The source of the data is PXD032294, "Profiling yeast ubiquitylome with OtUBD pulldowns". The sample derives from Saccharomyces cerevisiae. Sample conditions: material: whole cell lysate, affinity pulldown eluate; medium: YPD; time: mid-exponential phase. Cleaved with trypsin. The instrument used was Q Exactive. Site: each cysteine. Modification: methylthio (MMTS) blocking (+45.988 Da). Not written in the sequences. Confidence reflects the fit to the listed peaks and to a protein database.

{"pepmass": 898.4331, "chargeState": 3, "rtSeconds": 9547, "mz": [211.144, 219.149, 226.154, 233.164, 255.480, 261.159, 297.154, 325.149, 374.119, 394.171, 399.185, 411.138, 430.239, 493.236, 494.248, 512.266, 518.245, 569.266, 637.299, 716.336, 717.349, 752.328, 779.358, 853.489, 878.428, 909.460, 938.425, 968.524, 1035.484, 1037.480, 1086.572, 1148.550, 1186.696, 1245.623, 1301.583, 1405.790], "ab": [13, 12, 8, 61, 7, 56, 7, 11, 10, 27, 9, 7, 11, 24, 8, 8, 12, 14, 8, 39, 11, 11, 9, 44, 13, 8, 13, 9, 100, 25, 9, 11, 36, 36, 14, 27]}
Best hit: VFDEELPKNNDFPLPSVDLLCDK
Probability: 90%
Modified residues: only the fixed ones
Molecular formula: C120H185N27O39S2
Mass error: +0.4 ppm
Bond coverage: 8 of 22
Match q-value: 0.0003
From protein: Nucleoporin NUP133 (NUP133, P36161)
Neutral mass: 2692.277 Da
What each peak is: y3+ 411.138 | y5+ 637.299 | y6+ 752.328 | y8+ 938.425 | y9+ 1035.484 | y9++ 518.245 | y10+ 1148.550 | y11+ 1245.623 | b11+ 1301.583 | b15++ 878.428 | b12-NH3++ 716.336 | a2+ 219.149 | int(DEE) 374.119 | int(PSVD) 399.185 | int(PSVDL) 512.266 | int(PKNND) 569.266